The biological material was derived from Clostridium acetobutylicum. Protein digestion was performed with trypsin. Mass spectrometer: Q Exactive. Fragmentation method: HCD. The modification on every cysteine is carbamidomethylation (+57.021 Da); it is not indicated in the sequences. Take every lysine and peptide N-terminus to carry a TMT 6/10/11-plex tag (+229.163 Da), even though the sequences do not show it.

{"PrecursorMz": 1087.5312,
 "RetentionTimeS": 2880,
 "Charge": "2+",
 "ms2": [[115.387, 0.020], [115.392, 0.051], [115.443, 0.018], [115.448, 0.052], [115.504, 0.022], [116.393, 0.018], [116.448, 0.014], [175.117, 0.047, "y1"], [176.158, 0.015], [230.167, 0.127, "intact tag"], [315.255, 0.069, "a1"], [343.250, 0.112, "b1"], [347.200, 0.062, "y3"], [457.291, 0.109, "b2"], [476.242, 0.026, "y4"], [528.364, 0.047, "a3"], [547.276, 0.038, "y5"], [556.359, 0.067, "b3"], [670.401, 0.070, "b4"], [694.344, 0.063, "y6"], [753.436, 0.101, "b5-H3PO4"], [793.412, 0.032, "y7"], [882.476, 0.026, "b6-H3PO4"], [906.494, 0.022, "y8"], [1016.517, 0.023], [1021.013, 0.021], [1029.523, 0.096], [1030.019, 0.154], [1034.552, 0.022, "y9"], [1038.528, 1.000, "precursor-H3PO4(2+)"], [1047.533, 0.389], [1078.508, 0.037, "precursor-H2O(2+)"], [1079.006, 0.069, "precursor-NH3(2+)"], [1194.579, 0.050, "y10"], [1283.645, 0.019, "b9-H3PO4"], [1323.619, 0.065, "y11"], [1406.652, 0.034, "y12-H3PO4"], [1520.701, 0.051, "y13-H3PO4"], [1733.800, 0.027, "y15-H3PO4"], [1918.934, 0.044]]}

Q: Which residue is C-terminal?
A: Arginine (R).

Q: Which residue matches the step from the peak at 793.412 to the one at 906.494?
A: The spacing comes out at 113.082. That corresponds to leucine or isoleucine (L/I), residue mass 113.084.

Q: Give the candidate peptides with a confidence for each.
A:
- INVNT(+79.97)ECQLVFAEATR - very high

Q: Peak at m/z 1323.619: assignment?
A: m/z: 1323.619 | Ion: y11 | Description: the last 11 residues (ECQLVFAEATR), charge 1+

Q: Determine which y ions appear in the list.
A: y1, y3, y4, y5, y6, y7, y8, y9, y10 and y11.

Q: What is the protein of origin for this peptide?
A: Fructose-bisphosphate aldolase (CA_C0827, Q97KT9), residues 228 to 243.